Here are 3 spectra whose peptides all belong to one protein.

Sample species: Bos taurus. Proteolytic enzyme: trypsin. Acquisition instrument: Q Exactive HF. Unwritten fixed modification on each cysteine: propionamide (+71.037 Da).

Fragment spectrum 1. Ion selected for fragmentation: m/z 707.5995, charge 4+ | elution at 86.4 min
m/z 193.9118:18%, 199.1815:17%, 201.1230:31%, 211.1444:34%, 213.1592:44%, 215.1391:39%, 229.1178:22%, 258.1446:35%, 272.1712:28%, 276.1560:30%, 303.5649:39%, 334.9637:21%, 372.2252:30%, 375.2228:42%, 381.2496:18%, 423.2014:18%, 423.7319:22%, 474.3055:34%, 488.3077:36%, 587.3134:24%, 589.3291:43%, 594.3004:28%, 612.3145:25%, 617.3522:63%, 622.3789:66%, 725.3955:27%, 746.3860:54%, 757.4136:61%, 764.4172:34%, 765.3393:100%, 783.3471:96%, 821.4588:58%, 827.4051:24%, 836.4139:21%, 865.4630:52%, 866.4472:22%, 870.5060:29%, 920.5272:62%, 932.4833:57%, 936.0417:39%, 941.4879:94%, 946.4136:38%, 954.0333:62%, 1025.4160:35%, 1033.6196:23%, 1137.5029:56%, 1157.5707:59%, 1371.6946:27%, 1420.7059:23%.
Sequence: KTDTYSSYPIYHTIYETFELVEK
Probability: 99%
Matched peaks:
int. VE-CO	201.1230
int. PI	211.1444
int. LV	213.1592
int. TI	215.1391
int. VE	229.1178
y2-H2O	258.1446
y2	276.1560
y3	375.2228
y4	488.3077
int. PIYHT	612.3145
y5	617.3522
int. PIYHTI	725.3955
y6	764.4172
b7-H2O	765.3393
b7	783.3471
y13^2	836.4139
y7	865.4630
y15-H2O^2	932.4833
y15^2	941.4879
b8	946.4136
y9	1157.5707
y11	1371.6946

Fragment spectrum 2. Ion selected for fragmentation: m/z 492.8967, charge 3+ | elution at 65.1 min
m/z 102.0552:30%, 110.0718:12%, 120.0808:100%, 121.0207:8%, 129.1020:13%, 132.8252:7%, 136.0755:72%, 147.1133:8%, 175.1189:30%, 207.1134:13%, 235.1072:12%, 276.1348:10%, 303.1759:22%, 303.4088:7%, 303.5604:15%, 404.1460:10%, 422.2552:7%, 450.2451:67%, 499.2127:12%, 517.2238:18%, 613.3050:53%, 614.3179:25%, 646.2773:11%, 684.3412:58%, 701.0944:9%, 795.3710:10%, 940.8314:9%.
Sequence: LGSGSDFEAYFQR
Probability: 99%
Matched peaks:
imm. E	102.0552
imm. F	120.0808
imm. Y	136.0755
y1	175.1189
int. AY-CO	207.1134
int. AY	235.1072
int. FQ	276.1348
y2	303.1759
y3	450.2451
b6-H2O	499.2127
b6	517.2238
y4	613.3050
b7-H2O	646.2773
y5	684.3412
y6-H2O	795.3710

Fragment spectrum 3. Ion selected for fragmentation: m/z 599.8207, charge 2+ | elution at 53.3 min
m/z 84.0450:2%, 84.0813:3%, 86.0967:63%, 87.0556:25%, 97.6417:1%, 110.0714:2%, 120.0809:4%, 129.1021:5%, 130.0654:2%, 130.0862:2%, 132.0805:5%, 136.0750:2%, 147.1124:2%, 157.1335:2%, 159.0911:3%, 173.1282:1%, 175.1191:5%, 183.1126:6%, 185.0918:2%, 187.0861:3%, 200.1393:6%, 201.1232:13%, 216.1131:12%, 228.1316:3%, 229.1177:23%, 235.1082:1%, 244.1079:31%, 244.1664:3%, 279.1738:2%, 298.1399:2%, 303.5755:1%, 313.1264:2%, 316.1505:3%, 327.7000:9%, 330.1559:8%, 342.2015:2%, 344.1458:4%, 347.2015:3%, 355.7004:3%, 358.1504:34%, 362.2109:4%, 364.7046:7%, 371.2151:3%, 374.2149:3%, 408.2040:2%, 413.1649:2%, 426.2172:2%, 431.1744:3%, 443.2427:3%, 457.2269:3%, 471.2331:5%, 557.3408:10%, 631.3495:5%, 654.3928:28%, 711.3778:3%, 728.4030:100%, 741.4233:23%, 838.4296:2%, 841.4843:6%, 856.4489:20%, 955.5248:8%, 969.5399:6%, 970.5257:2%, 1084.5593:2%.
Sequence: GWNLPGTVAQR
Probability: 99%
Matched peaks:
imm. Q-NH3	84.0450
imm. L/I	86.0967
imm. N	87.0556
imm. W	159.0911
int. TV-CO	173.1282
y1	175.1191
int. TV-H2O	183.1126
int. NL-CO	200.1393
int. TV	201.1232
a2	216.1131
int. NL	228.1316
b2	244.1079
a3	330.1559
y7-H2O^2	355.7004
b3	358.1504
y7^2	364.7046
y3	374.2149
b4	471.2331
y6	631.3495
y7-NH3	711.3778
y7	728.4030
y8	841.4843
y9	955.5248
Probably co-isolated: LDIDSPPITAR/2 at m/z 599.33, with b2 229.1177, b3 342.2015, y3 347.2015, b4 457.2269, y5 557.3408, y6 654.3928, y7 741.4233, y8 856.4489, y9 969.5399, y10 1084.5593

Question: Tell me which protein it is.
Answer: N-acetylated-alpha-linked acidic dipeptidase 2 (NAALAD2, A0AAA9TAD7).

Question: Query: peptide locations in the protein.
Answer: GWNLPGTVAQR (235-245), LGSGSDFEAYFQR (505-517), KTDTYSSYPIYHTIYETFELVEK (532-554).

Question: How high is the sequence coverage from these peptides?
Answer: Covered: 47 of 740 residues = 6%.